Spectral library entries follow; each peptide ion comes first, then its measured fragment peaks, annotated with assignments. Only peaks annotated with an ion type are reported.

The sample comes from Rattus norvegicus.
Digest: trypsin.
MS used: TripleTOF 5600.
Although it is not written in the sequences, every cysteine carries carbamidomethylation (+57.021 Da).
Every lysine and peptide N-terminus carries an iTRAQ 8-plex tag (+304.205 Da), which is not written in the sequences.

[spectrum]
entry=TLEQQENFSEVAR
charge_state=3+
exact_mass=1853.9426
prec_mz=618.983
m/z 102.054 intensidad 5241 "immonium E"
m/z 175.120 intensidad 4979 "y1"
m/z 229.132 intensidad 4549 "y2-NH3"
m/z 246.155 intensidad 4314 "y2"
m/z 262.118 intensidad 2752 "int NF"
m/z 345.222 intensidad 6137 "y3"
m/z 406.259 intensidad 10000 "b1"
m/z 456.253 intensidad 2626 "y4-H2O"
m/z 501.335 intensidad 3401 "b2-H2O"
m/z 519.338 intensidad 8887 "b2"
m/z 561.296 intensidad 7285 "y5"
m/z 648.379 intensidad 7050 "b3"
m/z 708.359 intensidad 4080 "y6"
m/z 776.430 intensidad 3385 "b4"
m/z 822.402 intensidad 7964 "y7"
m/z 951.467 intensidad 3170 "y8"
m/z 1079.524 intensidad 2720 "y9"
How sure: near certain, 99%